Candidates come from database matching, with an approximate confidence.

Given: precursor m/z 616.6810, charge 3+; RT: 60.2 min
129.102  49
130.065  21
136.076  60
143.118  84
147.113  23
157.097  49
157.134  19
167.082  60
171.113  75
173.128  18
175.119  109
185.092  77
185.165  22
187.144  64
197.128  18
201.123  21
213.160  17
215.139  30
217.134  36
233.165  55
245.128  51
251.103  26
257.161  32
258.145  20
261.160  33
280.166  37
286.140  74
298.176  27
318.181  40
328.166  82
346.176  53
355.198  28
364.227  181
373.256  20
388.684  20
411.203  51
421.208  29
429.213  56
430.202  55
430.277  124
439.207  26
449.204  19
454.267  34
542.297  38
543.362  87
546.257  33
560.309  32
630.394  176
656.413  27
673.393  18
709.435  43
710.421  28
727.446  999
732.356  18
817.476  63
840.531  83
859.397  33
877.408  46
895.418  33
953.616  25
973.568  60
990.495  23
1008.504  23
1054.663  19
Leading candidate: VADYPFTTLIPSLGVVR (confidence 99%)
Modifications: none
Formula: C87H138N20O24
Mass error: +1.0 ppm
Cleavages seen: 13 of 16
From protein: GTPase Obg (obg, B6EL43)
Protein positions: 186-202
Protein's organism: Aliivibrio salmonicida
Measured neutral mass: 1847.021 Da
Order not shown by the fragments: V1-A2, F6-T7
What each peak is: 129.10 is int(GV-CO); 136.08 is imm(Y); 143.12 is a2; 157.10 is int(GV); 167.08 is int(PS-H2O); 171.11 is b2; 173.13 is int(SL-CO); 175.12 is y1; 185.09 is int(PS); 187.14 is int(TL-CO); 197.13 is int(TL-H2O); 201.12 is int(SL); 215.14 is int(TL); 217.13 is int(PF-CO); 245.13 is int(PF); 257.16 is y2-NH3; 258.15 is a3; 280.17 is int(IPS-H2O); 286.14 is b3; 298.18 is int(IPS); 328.17 is int(PFT-H2O); 346.18 is int(PFT); 355.20 is int(PSLG); 364.23 is y7++; 373.26 is y3; 421.21 is a4; 430.28 is y4; 449.20 is b4; 454.27 is int(PSLGV); 543.36 is y5; 546.26 is b5; 560.31 is int(PFTTL); 630.39 is y6; 673.39 is int(PFTTLI); 709.44 is y7-H2O; 710.42 is y7-NH3; 727.45 is y7; 840.53 is y8; 877.41 is b8-H2O; 895.42 is b8; 953.62 is y9; 990.50 is b9-H2O; 1008.50 is b9; 1054.66 is y10

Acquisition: This sample is of Aliivibrio salmonicida LFI1238 origin. Sample conditions: strain: LFI1238; medium: minimal medium with 1% beta-chitin as sole carbon source; time: mid-exponential phase. The proteins underwent trypsin digestion. Fragment spectra were generated by HCD and measured on Q Exactive.